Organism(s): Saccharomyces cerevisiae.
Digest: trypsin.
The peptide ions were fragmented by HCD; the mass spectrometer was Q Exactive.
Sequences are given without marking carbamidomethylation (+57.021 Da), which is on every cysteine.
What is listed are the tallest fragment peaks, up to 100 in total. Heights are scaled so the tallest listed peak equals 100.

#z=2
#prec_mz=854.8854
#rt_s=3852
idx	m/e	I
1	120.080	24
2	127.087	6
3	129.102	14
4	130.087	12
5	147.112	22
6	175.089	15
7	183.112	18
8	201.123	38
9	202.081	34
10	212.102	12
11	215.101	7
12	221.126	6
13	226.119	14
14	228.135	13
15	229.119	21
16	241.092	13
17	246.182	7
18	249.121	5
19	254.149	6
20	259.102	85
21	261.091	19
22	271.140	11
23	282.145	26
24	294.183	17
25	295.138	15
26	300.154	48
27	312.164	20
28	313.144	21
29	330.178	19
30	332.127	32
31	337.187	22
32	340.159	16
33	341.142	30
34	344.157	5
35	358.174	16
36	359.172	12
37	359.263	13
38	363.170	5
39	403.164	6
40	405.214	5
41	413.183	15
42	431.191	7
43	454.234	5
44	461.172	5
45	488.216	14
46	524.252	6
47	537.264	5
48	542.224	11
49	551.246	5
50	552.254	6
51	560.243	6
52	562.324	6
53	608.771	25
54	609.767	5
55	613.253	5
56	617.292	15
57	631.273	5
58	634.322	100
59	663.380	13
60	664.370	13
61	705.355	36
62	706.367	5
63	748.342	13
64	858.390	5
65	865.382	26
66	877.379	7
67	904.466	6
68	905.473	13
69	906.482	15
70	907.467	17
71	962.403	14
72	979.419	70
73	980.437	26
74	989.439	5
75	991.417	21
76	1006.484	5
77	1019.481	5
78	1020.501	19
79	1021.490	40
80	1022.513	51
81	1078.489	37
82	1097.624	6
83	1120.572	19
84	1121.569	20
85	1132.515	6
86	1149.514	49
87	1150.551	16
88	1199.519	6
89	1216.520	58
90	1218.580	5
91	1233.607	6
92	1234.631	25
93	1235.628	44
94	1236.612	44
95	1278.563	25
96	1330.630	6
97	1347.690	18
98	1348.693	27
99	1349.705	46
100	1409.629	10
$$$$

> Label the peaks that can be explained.
y1	147.112
y2	294.183
y4	537.264
y5	634.322
y6	705.355
y7	865.382
y8	979.419
y9	1078.489
y10	1149.514
y11	1278.563
y12	1409.629
b2	229.119
b3	300.154
b4	431.191
b5	560.243
b6	631.273
y1-H2O	129.102
y1-NH3	130.087
y3-H2O	405.214
y5-NH3	617.292
y8-NH3	962.403
y10-NH3	1132.515
b3-H2O	282.145
b4-H2O	413.183
b5-H2O	542.224
a2	201.123
internal AME	332.127
internal PNE	341.142
internal AMEA	403.164
internal PNEF	488.216
imm(F)	120.080

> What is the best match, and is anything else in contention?
EVAMEAVNCAPNEFK - 0.99